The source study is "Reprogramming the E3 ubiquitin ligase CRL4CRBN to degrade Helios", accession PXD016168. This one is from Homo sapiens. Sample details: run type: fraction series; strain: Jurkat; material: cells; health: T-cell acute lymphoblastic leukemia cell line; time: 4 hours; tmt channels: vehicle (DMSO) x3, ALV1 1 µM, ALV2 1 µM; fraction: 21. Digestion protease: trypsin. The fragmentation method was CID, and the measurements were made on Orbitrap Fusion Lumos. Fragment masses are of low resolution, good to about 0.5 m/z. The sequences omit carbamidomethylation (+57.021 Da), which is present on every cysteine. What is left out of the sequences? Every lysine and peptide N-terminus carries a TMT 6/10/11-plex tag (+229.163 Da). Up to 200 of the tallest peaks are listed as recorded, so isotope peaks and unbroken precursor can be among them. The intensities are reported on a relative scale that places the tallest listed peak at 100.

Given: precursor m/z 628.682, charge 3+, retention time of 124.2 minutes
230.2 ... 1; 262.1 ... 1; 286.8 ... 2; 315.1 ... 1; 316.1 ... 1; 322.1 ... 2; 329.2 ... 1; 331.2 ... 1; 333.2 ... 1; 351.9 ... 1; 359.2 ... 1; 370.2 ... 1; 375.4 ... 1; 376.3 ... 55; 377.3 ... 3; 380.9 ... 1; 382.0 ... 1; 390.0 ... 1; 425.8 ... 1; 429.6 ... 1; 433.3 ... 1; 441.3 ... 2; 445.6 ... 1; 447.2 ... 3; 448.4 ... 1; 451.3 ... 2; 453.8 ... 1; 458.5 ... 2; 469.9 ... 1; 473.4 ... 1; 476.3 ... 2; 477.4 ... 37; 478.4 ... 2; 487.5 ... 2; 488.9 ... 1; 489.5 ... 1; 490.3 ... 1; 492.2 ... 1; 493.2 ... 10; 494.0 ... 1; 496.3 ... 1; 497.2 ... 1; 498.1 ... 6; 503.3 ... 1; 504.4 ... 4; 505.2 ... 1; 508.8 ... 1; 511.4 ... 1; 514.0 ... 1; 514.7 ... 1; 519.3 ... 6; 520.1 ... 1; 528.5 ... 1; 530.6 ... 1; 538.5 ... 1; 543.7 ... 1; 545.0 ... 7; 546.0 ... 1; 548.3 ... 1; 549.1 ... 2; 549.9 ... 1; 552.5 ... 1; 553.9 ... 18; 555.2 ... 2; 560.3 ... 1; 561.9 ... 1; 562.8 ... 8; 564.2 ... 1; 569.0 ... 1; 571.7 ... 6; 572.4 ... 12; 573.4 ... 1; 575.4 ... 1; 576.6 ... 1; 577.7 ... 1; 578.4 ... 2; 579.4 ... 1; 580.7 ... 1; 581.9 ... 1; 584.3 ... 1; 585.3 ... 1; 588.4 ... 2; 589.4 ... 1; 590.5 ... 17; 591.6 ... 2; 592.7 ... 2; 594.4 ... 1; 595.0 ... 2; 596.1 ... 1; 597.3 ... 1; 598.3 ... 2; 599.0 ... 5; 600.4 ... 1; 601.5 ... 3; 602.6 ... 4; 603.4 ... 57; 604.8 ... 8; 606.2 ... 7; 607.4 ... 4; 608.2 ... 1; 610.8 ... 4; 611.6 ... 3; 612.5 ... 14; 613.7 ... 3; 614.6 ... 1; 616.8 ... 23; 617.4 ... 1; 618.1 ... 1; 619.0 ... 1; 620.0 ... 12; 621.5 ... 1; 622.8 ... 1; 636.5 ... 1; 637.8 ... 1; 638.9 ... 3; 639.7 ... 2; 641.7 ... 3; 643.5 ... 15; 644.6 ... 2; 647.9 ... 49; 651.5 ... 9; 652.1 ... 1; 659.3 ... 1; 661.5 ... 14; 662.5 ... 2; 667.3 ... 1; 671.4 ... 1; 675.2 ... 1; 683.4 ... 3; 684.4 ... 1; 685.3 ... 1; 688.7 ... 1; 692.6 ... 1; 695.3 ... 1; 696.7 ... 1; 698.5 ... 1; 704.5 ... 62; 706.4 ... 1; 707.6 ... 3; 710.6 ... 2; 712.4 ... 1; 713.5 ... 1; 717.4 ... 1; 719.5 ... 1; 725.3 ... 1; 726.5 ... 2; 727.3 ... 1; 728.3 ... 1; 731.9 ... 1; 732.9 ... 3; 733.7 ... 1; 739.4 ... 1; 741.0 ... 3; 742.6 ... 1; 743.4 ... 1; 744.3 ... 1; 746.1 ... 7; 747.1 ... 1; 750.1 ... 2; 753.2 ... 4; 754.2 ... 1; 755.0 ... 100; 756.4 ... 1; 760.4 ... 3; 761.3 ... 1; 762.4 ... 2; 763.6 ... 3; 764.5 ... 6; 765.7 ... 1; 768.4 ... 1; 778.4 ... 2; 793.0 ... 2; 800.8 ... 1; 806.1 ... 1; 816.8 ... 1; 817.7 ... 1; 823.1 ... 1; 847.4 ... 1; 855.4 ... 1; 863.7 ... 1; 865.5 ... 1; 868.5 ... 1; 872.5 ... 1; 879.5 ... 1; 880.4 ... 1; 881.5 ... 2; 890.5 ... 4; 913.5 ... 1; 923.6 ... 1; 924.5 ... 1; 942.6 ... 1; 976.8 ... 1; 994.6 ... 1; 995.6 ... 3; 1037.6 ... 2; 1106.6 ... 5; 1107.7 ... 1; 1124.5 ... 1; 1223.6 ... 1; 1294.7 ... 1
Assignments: 376.3 -> y1 +K; 477.4 -> y2 +T; 590.5 -> y3 +L; 661.5 -> y4 +A; 760.4 -> y5 +V; 498.1 -> y7²⁺ +FS; 778.4 -> y12²⁺; 458.5 -> b2 +VE; 890.5 -> b6; 1037.6 -> b7 +F; 519.3 -> b7²⁺; 562.8 -> b8²⁺ +S; 612.5 -> b9²⁺ +V; 647.9 -> b10²⁺ +A; 704.5 -> b11²⁺ +L; 755.0 -> b12²⁺ +T; 572.4 -> y3-H2O; 643.5 -> y4-H2O; 1106.6 -> b8-H2O; 553.9 -> b8-H2O²⁺; 603.4 -> b9-H2O²⁺; 377.3 -> y1 iso1; 478.4 -> y2 iso1; 573.4 -> y3-H2O iso1; 591.6 -> y3 iso1; 644.6 -> y4-H2O iso1; 662.5 -> y4 iso1; 761.3 -> y5 iso1; 1107.7 -> b8-H2O iso1
Proposed sequence: VECGSQFSVALTK
Estimated confidence: 0.99
Other candidates: none in contention
Bonds covered: 9 of 12
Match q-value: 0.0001
Protein: E3 ubiquitin-protein ligase HERC2 (HERC2, O95714)
Protein positions: 4202-4214
Precursor neutral mass: 1883.024 Da
Order not shown by the fragments: C3-Q6